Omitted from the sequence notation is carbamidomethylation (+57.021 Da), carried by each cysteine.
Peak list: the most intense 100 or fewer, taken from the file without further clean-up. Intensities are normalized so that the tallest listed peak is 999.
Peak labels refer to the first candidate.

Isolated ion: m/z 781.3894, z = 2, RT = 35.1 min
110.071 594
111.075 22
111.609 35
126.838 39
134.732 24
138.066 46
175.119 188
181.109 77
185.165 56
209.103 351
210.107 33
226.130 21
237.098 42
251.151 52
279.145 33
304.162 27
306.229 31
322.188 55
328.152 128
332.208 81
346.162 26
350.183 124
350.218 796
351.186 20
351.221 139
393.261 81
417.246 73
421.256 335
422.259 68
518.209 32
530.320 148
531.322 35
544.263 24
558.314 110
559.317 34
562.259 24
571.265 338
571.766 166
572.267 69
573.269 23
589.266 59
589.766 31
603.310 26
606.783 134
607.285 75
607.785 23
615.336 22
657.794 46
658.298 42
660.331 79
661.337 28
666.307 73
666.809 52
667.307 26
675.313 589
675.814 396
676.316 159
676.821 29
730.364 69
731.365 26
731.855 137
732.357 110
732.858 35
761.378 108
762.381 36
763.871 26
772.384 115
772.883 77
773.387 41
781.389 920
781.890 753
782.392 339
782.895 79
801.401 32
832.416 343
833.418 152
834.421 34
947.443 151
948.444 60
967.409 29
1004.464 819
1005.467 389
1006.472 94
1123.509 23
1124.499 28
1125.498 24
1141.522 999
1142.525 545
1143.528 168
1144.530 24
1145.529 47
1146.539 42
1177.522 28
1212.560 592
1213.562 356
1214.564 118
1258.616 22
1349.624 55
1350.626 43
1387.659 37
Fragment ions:
| m/z | ion |
|---|---|
| 175.119 | y1+ +R |
| 304.162 | y2+ +E |
| 417.246 | y3+ +I |
| 603.310 | y5+ +GE |
| 660.331 | y6+ +G |
| 761.378 | y7+ +T |
| 832.416 | y8+ +A |
| 947.443 | y9+ +D |
| 1004.464 | y10+ +G |
| 1141.522 | y11+ +H |
| 571.265 | y11++ |
| 1212.560 | y12+ +A |
| 606.783 | y12++ |
| 1349.624 | y13+ +H |
| 675.313 | y13++ |
| 731.855 | y14++ +L |
| 350.218 | b3+ +VLH |
| 421.256 | b4+ +A |
| 558.314 | b5+ +H |
| 615.336 | b6+ +G |
| 730.364 | b7+ +D |
| 801.401 | b8+ +A |
| 1145.529 | b12+ |
| 1258.616 | b13+ +I |
| 1387.659 | b14+ +E |
| 1123.509 | y11-H2O+ |
| 1124.499 | y11-NH3+ |
| 562.259 | y11-H2O++ |
| 666.307 | y13-H2O++ |
| 332.208 | b3-H2O+ |
| 185.165 | a2+ |
| 393.261 | a4+ |
| 530.320 | a5+ |
| 772.384 | prec-H2O++ |
| 781.389 | prec++ |
| 181.109 | int. HA-CO |
| 209.103 | int. HA |
| 251.151 | int. LH |
| 322.188 | int. LHA |
| 346.162 | int. HAH |
| 110.071 | immonium H |
| 111.075 | immonium H isotope |
| 210.107 | int. HA isotope |
| 351.221 | b3+ isotope |
| 422.259 | b4+ isotope |
| 531.322 | a5+ isotope |
| 559.317 | b5+ isotope |
| 571.766 | y11++ isotope |
| 572.267 | y11++ 2nd isotope |
| 607.285 | y12++ isotope |
| 607.785 | y12++ 2nd isotope |
| 661.337 | y6+ isotope |
| 666.809 | y13-H2O++ isotope |
| 667.307 | y13-H2O++ 2nd isotope |
| 675.814 | y13++ isotope |
| 676.316 | y13++ 2nd isotope |
| 676.821 | y13++ 3rd isotope |
| 731.365 | b7+ isotope |
| 732.357 | y14++ isotope |
| 732.858 | y14++ 2nd isotope |
| 762.381 | y7+ isotope |
| 772.883 | prec-H2O++ isotope |
| 773.387 | prec-H2O++ 2nd isotope |
| 781.890 | prec++ isotope |
| 782.392 | prec++ 2nd isotope |
| 782.895 | prec++ 3rd isotope |
| 833.418 | y8+ isotope |
| 834.421 | y8+ 2nd isotope |
| 948.444 | y9+ isotope |
| 1005.467 | y10+ isotope |
| 1006.472 | y10+ 2nd isotope |
| 1125.498 | y11-NH3+ isotope |
| 1142.525 | y11+ isotope |
| 1143.528 | y11+ 2nd isotope |
| 1144.530 | y11+ 3rd isotope |
| 1146.539 | b12+ isotope |
| 1213.562 | y12+ isotope |
| 1214.564 | y12+ 2nd isotope |
| 1350.626 | y13+ isotope |
What it could be:
1. VLHAHGDATGGEIER (99%)
Modified residues: none | Mass error: -0.1 ppm | Share of listed intensity explained: 94% | Cleavages seen: 13 of 14 | Source protein: L-aspartate oxidase (nadB, A0A857DDT2) | Location: 135-149 | Species: Dehalobacter restrictus | Residues the ladder does not order: G11-E12

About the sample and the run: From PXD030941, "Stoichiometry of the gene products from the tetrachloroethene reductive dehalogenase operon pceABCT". The sample was taken from Dehalobacter restrictus. The protease used was trypsin. Peptides were fragmented with HCD and the spectra were recorded on Orbitrap Exploris 480.